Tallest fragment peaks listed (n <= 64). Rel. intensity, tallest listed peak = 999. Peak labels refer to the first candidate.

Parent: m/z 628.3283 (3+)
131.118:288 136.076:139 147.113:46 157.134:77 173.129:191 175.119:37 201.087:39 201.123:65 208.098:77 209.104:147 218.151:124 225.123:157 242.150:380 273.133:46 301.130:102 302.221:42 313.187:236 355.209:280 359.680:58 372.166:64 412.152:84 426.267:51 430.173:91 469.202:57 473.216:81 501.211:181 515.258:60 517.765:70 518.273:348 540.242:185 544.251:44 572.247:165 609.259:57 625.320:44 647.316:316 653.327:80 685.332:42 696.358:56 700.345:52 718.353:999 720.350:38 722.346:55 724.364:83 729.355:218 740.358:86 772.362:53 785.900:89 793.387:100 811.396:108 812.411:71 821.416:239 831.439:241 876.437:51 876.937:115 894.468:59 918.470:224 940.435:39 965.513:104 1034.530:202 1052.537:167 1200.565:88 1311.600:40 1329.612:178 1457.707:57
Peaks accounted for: y(6) at 718.353, b(2) at 242.150, y(4) at 518.273, y(5) at 647.316, y(3) at 355.209, y(7) at 831.439, y(16)++ at 821.416, b(3) at 313.187, y(8) at 918.470, y(14)++ at 729.355, b(11)-H2O at 1034.530, int. AEYH at 501.211, y(13) at 1329.612, b(11) at 1052.537, b(2)-NH3 at 225.123, int. HA at 209.104, imm Y at 136.076, y(2) at 218.151, y(17)-NH3++ at 876.937, b(10) at 965.513, int. YH at 301.130, int. EYH at 430.173, y(15)++ at 785.900, y(12) at 1200.565, y(16)-H2O++ at 812.411, b(11)-H2O++ at 517.765, y(2)-NH3 at 201.123, int. YHA at 372.166, y(10)-NH3++ at 515.258, b(9) at 894.468, y(6)++ at 359.680, y(14) at 1457.707, y(6)-H2O at 700.345, b(4) at 426.267, y(17)-H2O++ at 876.437, y(1) at 147.113, int. YH-CO at 273.133, y(13)-H2O at 1311.600, int. AE at 201.087, y(14)-H2O++ at 720.350
First choice: LQALKED(-18.01)GGASLAEYHAK
Reliability: 0.80
Runners-up: none of these - 0.20
Neutral mass: 1881.963 Da

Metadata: Sample from Ursus arctos arctos. EDTA plasma denatured with deoxycholate, reduced, alkylated, 50K MWCO filtration, permeate trypsin digested, StageTip desalted; nanoLC (C18, 60 min gradient) Q Exactive HF, data-dependent top-20 HCD, positive mode. Sample conditions: material: blood plasma (EDTA); extract: 50K MWCO filter permeate. Proteolysis was carried out with trypsin. The peptide ions were fragmented by HCD; the mass spectrometer was Q Exactive HF.